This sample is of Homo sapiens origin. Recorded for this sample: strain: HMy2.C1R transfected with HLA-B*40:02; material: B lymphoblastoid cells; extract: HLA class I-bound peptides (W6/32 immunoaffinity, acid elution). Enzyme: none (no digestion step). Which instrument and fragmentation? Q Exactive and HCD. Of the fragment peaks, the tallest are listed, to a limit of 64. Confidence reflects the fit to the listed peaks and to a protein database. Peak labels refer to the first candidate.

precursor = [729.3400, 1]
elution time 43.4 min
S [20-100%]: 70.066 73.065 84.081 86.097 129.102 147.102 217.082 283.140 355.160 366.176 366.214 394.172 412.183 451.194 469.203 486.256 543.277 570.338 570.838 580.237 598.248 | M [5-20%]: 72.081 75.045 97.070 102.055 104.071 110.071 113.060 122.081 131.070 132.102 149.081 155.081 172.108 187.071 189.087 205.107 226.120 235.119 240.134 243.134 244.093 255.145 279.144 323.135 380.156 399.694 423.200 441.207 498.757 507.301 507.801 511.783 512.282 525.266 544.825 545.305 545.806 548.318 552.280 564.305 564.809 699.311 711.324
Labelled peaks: 132.102 y1, 486.256 y5, 543.277 y6, 187.071 b2, 244.093 b3, 469.203 b6, 598.248 b7, 243.134 y2-H2O, 525.266 y6-H2O, 323.135 b4-H2O, 380.156 b5-H2O, 451.194 b6-H2O, 580.237 b7-H2O, 441.207 a6, 711.324 precursor-H2O, 226.120 PGA internal, 283.140 GPGA internal, 355.160 PGAE internal, 70.066 immonium P, 86.097 immonium L/I, 102.055 immonium E
Assignment: GEGPGAEL
Assignment confidence: 98%
Mods: none
Molecular formula: C30H48N8O13
Calculated mass: 728.3341 Da
Precursor error: -1.9 ppm
Intensity explained: 45%
Cleavages seen: 4 of 7
Taxon: Homo sapiens
Stretches of unproven order: G1-E2, P4-A6